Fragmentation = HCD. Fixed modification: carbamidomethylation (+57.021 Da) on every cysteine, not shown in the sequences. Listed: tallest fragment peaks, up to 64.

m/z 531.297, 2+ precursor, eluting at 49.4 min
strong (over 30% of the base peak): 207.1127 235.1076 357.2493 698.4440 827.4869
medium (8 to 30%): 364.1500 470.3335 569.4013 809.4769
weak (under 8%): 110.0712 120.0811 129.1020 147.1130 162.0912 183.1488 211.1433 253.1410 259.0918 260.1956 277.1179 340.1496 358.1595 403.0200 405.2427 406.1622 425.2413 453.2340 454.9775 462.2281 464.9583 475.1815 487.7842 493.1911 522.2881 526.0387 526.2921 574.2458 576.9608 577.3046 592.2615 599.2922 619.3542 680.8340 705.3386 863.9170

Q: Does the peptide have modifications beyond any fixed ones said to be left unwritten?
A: No, nothing to report.

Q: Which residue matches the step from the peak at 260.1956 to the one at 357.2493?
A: Observed 97.0537, residue mass 97.0528, matched to proline (P).

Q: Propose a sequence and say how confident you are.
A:
#1 SFEEVLPLK (confidence 99%)

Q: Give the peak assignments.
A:
120.0811 immonium F
129.1020 y1-H2O
147.1130 y1
183.1488 internal-LP-CO
207.1127 a2
211.1433 internal-LP
235.1076 b2
259.0918 internal-EE
260.1956 y2
277.1179 internal-FE
340.1496 internal-EEV-H2O
357.2493 y3
358.1595 internal-EEV
364.1500 b3
405.2427 y7-H2O 2+
406.1622 internal-FEE
470.3335 y4
475.1815 b4-H2O
487.7842 y8 2+
493.1911 b4
522.2881 p-H2O 2+
569.4013 y5
574.2458 b5-H2O
592.2615 b5
698.4440 y6
705.3386 b6
809.4769 y7-H2O
827.4869 y7